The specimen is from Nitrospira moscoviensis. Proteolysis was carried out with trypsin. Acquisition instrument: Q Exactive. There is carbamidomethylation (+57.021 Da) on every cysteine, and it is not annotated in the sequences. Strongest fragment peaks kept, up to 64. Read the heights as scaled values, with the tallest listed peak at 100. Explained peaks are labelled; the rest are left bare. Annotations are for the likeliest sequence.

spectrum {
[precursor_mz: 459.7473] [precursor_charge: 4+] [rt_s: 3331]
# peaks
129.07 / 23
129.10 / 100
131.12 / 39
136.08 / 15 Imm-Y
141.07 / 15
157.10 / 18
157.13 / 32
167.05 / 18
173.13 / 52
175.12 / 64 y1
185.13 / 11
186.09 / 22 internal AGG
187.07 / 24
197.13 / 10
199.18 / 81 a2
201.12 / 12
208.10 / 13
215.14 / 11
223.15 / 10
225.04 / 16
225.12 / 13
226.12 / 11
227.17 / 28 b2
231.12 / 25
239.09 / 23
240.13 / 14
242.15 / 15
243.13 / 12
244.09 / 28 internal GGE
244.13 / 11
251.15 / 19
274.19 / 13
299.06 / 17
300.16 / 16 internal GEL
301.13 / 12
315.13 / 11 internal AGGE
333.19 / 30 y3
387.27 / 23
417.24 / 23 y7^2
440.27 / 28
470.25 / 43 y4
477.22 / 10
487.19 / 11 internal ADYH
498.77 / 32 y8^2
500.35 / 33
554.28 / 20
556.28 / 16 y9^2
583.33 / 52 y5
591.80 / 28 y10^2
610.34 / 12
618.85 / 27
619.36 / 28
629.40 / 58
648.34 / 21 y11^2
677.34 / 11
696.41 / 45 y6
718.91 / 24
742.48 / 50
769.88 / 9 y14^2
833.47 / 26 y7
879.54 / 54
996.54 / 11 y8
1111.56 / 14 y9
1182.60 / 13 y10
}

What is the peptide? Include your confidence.
1) ILAGGELADYHLLHSAR - 99%
Probable co-eluting peptide: LQGVSINDKHIEIIVR/4 at m/z 459.27, with b2 242.15, y2 274.19, y3 387.27, y4 500.35, y5 629.40, y6 742.48, y7 879.54